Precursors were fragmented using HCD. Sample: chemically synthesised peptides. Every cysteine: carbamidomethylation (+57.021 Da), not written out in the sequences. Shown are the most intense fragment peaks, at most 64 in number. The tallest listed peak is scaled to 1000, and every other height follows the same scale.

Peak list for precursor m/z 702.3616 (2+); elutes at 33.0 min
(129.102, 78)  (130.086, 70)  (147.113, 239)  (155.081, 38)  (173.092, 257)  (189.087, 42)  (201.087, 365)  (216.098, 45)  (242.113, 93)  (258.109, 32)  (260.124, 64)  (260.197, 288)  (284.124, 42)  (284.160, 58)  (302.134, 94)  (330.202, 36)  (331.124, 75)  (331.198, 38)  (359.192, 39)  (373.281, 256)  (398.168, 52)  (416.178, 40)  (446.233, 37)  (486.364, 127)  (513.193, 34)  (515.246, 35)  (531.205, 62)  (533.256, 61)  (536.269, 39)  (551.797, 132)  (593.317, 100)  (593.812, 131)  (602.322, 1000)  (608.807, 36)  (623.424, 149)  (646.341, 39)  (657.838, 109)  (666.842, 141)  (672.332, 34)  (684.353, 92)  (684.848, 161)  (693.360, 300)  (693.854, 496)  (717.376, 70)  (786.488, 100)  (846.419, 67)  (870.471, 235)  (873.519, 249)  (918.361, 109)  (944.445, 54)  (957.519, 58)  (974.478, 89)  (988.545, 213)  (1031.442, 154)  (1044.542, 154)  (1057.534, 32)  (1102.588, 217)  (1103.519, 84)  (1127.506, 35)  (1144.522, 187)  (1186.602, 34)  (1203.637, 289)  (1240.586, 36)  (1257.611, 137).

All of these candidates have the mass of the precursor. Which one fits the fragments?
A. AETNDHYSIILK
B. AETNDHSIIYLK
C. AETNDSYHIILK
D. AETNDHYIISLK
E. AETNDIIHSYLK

C, that is, AETNDSYHIILK. The counts of b and y ions that match are 19 for A, 15 for B, 21 for C, 15 for D and 15 for E.

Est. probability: 0.99
Assigned peaks: 147.113 is y1 | 260.197 is y2 | 373.281 is y3 | 486.364 is y4 | 623.424 is y5 | 786.488 is y6 | 873.519 is y7 | 988.545 is y8 | 1102.588 is y9 | 551.797 is y9^2 | 1203.637 is y10 | 602.322 is y10^2 | 666.842 is y11^2 | 201.087 is b2 | 302.134 is b3 | 416.178 is b4 | 531.205 is b5 | 918.361 is b8 | 1031.442 is b9 | 1144.522 is b10 | 1257.611 is b11 | 129.102 is y1-H2O | 130.086 is y1-NH3 | 1186.602 is y10-NH3 | 593.317 is y10-H2O^2 | 593.812 is y10-NH3^2 | 657.838 is y11-H2O^2 | 284.124 is b3-H2O | 398.168 is b4-H2O | 513.193 is b5-H2O | 1127.506 is b10-NH3 | 1240.586 is b11-NH3 | 173.092 is a2 | 693.360 is prec-H2O^2 | 693.854 is prec-NH3^2 | 216.098 is internal-TN | 331.124 is internal-TND